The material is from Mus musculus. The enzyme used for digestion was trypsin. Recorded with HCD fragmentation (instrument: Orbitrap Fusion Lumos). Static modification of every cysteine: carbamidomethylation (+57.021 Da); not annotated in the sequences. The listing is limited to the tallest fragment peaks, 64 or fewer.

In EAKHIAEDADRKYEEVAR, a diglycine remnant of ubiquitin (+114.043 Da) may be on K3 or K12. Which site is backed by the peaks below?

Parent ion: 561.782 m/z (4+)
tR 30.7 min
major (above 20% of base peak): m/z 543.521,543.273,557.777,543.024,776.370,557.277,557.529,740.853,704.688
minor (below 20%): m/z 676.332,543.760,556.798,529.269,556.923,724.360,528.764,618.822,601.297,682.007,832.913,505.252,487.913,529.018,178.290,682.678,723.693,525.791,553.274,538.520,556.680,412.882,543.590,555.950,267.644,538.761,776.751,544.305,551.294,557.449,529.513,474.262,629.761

Site: K3. Peptide: EAK[GG]HIAEDADRKYEEVAR. The modification must be on K3, not on K12, to fit y11++ at 676.332, y12++ at 740.853 and y13++ at 776.370.

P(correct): 99%
Peak labels: 412.88 (y10+++), 474.26 (y4+), 525.79 (y8++), 557.28 (prec-H2O++++), 557.53 (prec-H2O++++ 13C), 557.78 (prec-H2O++++ 13C2), 601.30 (y15+++), 618.82 (y10++), 676.33 (y11++), 682.01 (y16+++), 740.85 (y12++), 776.37 (y13++), 832.91 (y14++)